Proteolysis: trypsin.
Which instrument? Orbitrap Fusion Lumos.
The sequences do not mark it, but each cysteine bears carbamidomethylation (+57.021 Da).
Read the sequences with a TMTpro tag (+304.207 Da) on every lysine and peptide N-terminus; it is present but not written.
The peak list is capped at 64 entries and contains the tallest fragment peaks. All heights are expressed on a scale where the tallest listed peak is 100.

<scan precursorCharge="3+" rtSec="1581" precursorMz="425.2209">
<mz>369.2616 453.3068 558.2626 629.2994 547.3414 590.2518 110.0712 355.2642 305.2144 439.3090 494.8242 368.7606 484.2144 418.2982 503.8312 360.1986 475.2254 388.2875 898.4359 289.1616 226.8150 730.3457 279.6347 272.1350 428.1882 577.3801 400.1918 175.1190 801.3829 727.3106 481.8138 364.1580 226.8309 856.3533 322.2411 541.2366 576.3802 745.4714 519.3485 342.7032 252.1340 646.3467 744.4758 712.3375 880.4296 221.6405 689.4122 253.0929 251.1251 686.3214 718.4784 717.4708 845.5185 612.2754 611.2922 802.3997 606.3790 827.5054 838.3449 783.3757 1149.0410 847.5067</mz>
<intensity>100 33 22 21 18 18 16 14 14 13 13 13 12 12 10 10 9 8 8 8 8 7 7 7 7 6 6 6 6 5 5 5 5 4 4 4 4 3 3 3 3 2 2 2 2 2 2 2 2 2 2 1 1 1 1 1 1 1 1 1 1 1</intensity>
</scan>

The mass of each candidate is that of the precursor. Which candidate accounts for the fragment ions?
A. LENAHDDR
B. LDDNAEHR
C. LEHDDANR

Best fit: C

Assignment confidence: 99%
Labelled peaks:
110.0712 Imm-H
175.1190 y1
272.1350 y2-17
289.1616 y2
305.2144 intact tag
342.7032 b3^2
360.1986 y3
364.1580 y6^2
418.2982 b1
475.2254 y4
519.3485 a2
547.3414 b2
590.2518 y5
727.3106 y6
838.3449 y7-18
856.3533 y7